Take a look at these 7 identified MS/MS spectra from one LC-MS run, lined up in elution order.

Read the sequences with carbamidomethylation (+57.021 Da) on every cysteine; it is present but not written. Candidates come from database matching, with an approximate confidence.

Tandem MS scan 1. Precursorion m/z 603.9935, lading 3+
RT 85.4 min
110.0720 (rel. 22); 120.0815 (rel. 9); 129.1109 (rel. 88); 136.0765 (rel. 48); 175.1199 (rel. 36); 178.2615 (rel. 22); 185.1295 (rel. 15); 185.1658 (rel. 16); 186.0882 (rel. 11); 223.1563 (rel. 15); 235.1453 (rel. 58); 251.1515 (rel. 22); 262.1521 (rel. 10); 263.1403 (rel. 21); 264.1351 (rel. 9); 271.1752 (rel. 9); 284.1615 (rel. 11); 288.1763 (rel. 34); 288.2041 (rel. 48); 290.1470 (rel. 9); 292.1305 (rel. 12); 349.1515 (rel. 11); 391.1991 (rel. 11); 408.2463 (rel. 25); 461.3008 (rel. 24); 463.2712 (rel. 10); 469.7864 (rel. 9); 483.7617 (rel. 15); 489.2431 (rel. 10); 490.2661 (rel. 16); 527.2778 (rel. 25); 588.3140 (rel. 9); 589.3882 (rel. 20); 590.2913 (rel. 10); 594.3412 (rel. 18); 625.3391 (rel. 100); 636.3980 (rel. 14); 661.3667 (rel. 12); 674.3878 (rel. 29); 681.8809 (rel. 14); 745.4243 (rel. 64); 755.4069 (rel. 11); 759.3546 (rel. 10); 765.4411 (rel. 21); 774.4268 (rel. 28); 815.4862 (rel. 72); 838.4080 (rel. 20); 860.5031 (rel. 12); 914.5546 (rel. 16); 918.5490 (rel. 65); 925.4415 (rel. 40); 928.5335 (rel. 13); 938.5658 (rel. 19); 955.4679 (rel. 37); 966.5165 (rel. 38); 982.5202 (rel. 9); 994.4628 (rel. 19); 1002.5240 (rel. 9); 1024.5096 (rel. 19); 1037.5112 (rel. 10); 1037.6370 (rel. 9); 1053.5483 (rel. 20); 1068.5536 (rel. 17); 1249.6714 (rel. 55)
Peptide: VYGGALPVSPAHGSLTQR
Confidence: 0.90
Precursor error: +2.9 ppm; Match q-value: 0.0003
Peaks accounted for:
625.3391	y(12) 2+
235.1453	a(2)
1249.6714	y(12)
136.0765	imm Y
966.5165	y(9)
175.1199	y(1)
774.4268	y(16) 2+
527.2778	y(10) 2+
110.0720	imm H
263.1403	b(2)
1053.5483	y(10)
483.7617	y(9) 2+
681.8809	y(13) 2+
661.3667	y(6)
349.1515	internal YGGA
284.1615	internal PVS
186.0882	internal GGA
391.1991	y(7)-NH3 2+

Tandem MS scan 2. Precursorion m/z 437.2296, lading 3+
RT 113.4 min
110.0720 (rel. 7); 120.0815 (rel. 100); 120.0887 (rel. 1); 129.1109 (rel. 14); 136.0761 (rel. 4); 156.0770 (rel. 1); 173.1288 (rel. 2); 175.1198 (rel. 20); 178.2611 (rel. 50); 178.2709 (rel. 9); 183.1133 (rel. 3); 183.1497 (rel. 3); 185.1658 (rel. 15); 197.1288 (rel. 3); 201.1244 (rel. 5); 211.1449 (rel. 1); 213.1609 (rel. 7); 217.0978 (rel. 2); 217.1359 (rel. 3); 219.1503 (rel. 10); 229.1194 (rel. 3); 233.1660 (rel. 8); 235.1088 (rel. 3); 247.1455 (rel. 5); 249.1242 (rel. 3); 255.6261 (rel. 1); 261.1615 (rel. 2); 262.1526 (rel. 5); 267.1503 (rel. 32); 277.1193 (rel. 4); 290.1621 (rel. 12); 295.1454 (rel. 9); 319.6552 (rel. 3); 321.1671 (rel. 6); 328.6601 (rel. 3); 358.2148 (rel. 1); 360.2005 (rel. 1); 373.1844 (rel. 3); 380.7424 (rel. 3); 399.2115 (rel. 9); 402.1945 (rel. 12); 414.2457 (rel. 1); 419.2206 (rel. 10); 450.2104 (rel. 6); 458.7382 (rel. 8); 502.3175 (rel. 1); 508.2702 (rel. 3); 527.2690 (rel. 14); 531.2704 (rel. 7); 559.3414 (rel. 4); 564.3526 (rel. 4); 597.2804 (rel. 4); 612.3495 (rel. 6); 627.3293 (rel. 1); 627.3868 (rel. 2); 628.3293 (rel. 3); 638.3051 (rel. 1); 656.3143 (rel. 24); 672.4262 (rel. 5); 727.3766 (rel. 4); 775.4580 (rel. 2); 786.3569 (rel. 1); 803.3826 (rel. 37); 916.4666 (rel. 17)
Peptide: FFVLFEQHSR
Confidence: 0.99
Precursor error: +4.2 ppm; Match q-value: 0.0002
Peaks accounted for:
120.0815	imm F
803.3826	y(6)
267.1503	a(2)
656.3143	y(5)
175.1198	y(1)
916.4666	y(7)
185.1658	internal VL-CO
527.2690	y(4)
402.1945	y(6) 2+
219.1503	internal FV-CO
295.1454	b(2)
399.2115	y(3)
233.1660	internal LF-CO
458.7382	y(7) 2+
213.1609	internal VL
110.0720	imm H
247.1455	internal FV
262.1526	y(2)
277.1193	internal FE
319.6552	y(5)-H2O 2+
508.2702	y(8) 2+
249.1242	internal FE-CO
328.6601	y(5) 2+
261.1615	internal LF
638.3051	y(5)-H2O
786.3569	y(6)-NH3
255.6261	y(4)-NH3 2+

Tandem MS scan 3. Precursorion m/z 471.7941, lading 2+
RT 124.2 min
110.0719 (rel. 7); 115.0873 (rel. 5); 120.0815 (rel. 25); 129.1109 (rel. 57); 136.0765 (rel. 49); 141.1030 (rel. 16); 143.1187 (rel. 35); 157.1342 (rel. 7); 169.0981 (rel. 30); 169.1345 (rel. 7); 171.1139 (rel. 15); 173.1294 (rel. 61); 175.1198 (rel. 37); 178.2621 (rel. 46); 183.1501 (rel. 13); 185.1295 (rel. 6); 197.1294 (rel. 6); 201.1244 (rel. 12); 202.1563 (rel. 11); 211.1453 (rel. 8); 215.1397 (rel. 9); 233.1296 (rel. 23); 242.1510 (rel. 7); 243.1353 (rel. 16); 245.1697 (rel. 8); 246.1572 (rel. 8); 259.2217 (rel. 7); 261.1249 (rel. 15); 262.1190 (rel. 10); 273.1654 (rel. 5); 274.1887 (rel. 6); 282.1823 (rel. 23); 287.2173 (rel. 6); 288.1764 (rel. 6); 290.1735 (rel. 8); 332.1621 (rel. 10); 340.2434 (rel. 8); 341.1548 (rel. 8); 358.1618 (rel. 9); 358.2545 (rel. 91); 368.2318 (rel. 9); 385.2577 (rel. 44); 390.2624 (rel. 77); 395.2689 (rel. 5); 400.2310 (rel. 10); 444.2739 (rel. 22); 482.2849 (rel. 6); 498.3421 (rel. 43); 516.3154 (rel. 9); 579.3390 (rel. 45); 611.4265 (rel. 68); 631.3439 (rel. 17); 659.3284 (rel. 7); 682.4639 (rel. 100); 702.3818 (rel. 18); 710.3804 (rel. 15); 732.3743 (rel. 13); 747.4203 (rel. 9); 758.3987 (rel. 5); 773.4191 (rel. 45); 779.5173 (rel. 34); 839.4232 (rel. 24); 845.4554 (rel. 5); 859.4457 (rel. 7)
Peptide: YPALLPLR
Confidence: 0.99
Precursor error: +4.0 ppm; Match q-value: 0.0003
Peaks accounted for:
682.4639	y(6)
390.2624	y(7) 2+
611.4265	y(5)
136.0765	imm Y
385.2577	y(3)
498.3421	y(4)
175.1198	y(1)
779.5173	y(7)
233.1296	a(2)
282.1823	internal PAL
261.1249	b(2)
332.1621	b(3)
368.2318	y(3)-NH3
395.2689	internal PALL

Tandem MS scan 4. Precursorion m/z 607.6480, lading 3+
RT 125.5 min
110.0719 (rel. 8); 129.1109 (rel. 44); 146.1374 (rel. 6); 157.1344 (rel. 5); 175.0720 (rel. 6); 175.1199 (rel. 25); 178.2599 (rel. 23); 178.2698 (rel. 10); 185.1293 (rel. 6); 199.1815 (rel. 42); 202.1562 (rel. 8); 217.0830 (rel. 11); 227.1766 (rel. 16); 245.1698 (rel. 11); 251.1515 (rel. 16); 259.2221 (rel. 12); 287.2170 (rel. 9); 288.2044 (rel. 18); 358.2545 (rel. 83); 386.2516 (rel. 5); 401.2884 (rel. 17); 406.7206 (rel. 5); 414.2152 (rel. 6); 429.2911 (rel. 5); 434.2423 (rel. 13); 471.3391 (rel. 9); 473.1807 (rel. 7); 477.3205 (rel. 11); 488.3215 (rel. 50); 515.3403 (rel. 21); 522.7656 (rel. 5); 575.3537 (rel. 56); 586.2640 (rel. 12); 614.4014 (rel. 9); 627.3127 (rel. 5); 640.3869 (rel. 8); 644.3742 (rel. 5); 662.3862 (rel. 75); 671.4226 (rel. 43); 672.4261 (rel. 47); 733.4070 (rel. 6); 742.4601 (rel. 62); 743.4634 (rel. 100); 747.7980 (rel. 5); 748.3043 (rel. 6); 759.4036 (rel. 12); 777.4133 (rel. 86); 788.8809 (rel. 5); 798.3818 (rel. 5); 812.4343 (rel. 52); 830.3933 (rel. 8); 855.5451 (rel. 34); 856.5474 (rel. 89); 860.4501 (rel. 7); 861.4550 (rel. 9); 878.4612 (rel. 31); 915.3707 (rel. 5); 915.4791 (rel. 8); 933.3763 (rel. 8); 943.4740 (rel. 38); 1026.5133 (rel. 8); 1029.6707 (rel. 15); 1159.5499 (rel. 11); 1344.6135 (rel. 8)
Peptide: LILHYGDMTDSSSLIR
Confidence: 0.99
Precursor error: +4.6 ppm; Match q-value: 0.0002
Peaks accounted for:
777.4133	y(7)
662.3862	y(6)
575.3537	y(5)
812.4343	b(7)
488.3215	y(4)
199.1815	a(2)
943.4740	b(8)
878.4612	y(8)
175.1199	y(1)
288.2044	y(2)
401.2884	y(3)
251.1515	internal LH
227.1766	b(2)
759.4036	y(7)-H2O
477.3205	b(4)
1159.5499	b(10)
217.0830	internal TD
915.4791	a(8)
110.0719	imm H
1026.5133	b(9)-H2O
640.3869	b(5)
1344.6135	y(12)
473.1807	internal HYGD
860.4501	y(8)-H2O
414.2152	internal LHY
175.0720	internal SS
522.7656	b(9) 2+
788.8809	y(14)-H2O 2+
406.7206	b(7) 2+
644.3742	y(6)-H2O

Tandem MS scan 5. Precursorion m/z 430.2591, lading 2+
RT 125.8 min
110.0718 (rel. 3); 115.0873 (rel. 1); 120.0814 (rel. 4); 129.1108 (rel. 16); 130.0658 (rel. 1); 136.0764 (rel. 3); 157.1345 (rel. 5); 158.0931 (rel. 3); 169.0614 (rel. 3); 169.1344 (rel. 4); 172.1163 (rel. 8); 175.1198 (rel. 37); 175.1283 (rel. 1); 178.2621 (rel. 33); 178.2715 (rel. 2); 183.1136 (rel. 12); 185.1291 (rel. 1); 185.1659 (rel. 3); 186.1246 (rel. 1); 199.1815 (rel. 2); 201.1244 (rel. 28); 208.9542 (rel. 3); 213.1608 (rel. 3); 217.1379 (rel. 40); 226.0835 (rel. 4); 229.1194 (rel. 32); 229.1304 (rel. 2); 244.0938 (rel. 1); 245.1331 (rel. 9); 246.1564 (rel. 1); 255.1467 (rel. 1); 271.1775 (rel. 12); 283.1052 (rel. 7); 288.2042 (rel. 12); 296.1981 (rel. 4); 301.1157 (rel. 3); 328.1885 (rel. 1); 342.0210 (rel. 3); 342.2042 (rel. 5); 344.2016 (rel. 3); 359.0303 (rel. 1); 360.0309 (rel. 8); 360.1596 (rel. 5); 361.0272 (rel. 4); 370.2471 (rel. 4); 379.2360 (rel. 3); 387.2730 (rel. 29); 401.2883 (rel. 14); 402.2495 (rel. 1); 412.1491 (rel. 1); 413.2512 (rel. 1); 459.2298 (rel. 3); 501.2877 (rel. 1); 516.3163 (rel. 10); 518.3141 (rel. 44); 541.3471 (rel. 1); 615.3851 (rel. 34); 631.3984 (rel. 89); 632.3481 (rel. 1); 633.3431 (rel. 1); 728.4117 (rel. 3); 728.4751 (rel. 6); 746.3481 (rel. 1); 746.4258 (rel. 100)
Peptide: IDLMVLR
Confidence: 0.99
Precursor error: +4.6 ppm; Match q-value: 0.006
Peaks accounted for:
746.4258	y(6)
631.3984	y(5)
518.3141	y(4)
217.1379	internal LM-CO
175.1198	y(1)
229.1194	b(2)
387.2730	y(3)
201.1244	a(2)
288.2042	y(2)
271.1775	y(2)-NH3
245.1331	internal LM
342.2042	b(3)
360.1596	internal DLM
370.2471	y(3)-NH3
344.2016	internal LMV
459.2298	internal DLMV
158.0931	y(1)-NH3
728.4117	y(6)-H2O
185.1659	internal VL-CO
213.1608	internal VL
501.2877	y(4)-NH3

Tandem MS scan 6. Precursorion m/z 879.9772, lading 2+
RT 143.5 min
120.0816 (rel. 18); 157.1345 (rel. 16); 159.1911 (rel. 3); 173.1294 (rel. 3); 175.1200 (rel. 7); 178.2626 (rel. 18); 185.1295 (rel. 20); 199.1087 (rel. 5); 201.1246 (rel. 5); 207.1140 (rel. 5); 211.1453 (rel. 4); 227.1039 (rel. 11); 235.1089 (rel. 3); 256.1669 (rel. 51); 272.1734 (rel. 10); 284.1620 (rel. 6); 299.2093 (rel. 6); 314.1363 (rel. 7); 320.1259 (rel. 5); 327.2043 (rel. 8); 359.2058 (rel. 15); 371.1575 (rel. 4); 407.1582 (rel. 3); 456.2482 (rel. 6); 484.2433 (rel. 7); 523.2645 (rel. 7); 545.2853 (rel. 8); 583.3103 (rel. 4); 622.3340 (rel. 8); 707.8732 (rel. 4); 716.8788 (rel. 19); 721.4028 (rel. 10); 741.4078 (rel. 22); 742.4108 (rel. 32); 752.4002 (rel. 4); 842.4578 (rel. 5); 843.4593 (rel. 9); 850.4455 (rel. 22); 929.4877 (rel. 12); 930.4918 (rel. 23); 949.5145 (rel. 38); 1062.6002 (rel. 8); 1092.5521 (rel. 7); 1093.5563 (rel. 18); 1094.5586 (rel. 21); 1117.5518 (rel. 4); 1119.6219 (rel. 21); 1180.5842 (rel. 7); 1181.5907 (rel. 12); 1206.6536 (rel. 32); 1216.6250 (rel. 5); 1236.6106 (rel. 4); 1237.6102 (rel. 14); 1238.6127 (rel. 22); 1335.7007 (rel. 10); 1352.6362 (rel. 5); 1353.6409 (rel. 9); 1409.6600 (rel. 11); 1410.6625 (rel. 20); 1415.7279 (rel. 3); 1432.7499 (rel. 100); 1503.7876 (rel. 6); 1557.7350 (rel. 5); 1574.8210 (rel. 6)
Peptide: AIAAPESGIVEVVNYAR
Confidence: 0.99
Precursor error: +4.9 ppm; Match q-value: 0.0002
Peaks accounted for:
1432.7499	y(13)
256.1669	b(3)
949.5145	y(8)
1206.6536	y(11)
850.4455	y(7)
1119.6219	y(10)
185.1295	b(2)
716.8788	y(13) 2+
157.1345	a(2)
227.1039	internal PE
721.4028	y(6)
1335.7007	y(12)
622.3340	y(5)
327.2043	b(4)
1062.6002	y(9)
523.2645	y(4)
175.1200	y(1)
314.1363	internal PES
484.2433	internal PESGI
1503.7876	y(14)
299.2093	a(4)
1574.8210	y(15)
199.1087	internal PE-CO
207.1140	internal YA-CO
371.1575	internal PESG
707.8732	y(13)-H2O 2+
752.4002	y(14) 2+
583.3103	internal PESGIV
235.1089	internal YA
1415.7279	y(13)-NH3
Another precursor seems to contribute: ISFGDGSYSTPVWSPR, 2+, precursor 878.42. Ions: b(2) 201.1246, y(2) 272.1734, y(3) 359.2058, y(4) 545.2853, y(6) 741.4078, y(7) 842.4578, y(8) 929.4877, y(9) 1092.5521, y(11) 1236.6106

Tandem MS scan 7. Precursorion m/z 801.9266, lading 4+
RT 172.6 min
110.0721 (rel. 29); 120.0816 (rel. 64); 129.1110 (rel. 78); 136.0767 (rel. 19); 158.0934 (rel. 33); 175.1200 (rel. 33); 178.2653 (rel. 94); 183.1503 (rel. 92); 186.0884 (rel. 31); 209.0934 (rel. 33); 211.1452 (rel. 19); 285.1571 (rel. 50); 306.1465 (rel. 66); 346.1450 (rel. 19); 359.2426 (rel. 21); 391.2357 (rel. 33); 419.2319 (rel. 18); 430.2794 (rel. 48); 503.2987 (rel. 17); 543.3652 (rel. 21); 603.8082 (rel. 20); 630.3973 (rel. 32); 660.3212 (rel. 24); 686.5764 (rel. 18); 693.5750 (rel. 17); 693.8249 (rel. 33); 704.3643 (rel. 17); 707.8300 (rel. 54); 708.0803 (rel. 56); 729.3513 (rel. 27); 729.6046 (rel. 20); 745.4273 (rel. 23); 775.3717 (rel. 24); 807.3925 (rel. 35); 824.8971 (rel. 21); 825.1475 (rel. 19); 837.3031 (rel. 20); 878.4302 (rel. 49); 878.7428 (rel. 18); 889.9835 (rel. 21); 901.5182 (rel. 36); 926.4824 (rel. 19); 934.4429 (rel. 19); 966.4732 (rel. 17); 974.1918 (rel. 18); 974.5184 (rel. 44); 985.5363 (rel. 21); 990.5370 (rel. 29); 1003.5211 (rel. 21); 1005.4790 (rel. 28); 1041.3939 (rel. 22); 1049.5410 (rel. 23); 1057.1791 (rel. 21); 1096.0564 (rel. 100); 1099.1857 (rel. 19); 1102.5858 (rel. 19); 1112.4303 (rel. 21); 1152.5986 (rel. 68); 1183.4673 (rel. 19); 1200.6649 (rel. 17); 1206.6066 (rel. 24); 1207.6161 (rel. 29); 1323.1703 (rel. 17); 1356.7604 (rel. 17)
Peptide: NAVILAHNYQTPEIFHGVADIVGDSLALAR
Confidence: 0.90
Precursor error: +1.4 ppm; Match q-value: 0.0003
Peaks accounted for:
1096.0564	b(20) 2+
1152.5986	b(21) 2+
120.0816	imm F
285.1571	b(3)
430.2794	y(4)
974.5184	y(27) 3+ M+1
901.5182	y(9)
175.1200	y(1)
158.0934	a(2)
630.3973	y(6)
186.0884	b(2)
110.0721	imm H
990.5370	y(19) 2+
745.4273	y(7)
543.3652	y(5)
359.2426	y(3)
136.0767	imm Y
974.1918	y(27) 3+
1323.1703	b(25)-NH3 2+
1200.6649	y(12)
1356.7604	y(14)

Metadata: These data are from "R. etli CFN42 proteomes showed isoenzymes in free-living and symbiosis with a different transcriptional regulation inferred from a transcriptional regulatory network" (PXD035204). Source species: Rhizobium etli CFN 42. Experimental condition: strain: CFN42; material: bacteroids from root nodules; setting: symbiosis with Phaseolus vulgaris; time: 18 days post-inoculation. Proteolytic enzyme: trypsin. Run on LTQ, fragmented with HCD.